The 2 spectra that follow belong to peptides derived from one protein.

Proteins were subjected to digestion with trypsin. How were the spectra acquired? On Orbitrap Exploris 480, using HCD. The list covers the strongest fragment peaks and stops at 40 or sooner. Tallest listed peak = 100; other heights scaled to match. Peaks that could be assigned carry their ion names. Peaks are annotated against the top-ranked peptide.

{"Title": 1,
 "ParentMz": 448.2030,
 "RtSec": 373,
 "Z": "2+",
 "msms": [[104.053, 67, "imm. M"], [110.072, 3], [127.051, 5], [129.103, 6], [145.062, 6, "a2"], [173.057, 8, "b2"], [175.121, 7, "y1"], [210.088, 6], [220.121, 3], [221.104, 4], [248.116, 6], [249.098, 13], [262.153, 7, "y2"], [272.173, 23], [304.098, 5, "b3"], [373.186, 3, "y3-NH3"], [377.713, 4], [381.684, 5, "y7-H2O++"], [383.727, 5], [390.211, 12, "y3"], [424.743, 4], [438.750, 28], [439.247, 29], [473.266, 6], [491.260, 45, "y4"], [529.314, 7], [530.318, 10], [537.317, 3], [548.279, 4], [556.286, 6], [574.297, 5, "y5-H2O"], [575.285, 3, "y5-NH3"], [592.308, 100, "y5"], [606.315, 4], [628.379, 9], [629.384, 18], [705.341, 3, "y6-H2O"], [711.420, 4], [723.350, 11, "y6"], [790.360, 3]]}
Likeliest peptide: DGMTTQSR (0.99)

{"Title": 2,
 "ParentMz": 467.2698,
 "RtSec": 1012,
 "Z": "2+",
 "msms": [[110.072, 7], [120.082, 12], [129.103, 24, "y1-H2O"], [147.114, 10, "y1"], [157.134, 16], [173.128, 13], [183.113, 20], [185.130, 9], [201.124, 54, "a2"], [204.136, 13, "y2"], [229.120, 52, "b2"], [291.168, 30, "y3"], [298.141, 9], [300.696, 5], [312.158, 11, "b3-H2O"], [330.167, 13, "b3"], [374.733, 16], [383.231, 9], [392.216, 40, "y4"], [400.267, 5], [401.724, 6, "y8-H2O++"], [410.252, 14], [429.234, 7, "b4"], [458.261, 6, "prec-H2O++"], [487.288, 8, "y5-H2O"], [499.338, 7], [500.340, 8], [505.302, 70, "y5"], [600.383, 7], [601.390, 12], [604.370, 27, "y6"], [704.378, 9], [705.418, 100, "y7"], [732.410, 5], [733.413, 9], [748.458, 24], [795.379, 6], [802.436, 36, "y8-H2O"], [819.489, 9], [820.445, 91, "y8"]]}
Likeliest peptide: IDTVLTSGK (0.99)

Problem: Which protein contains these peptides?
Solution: Protein HflK (hflK, A0A4P6HPJ5, Solidesulfovibrio carbinolicus).

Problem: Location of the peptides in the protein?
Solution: DGMTTQSR (117-124), IDTVLTSGK (184-192).

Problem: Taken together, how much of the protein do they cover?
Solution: 17 of 370 residues (5%).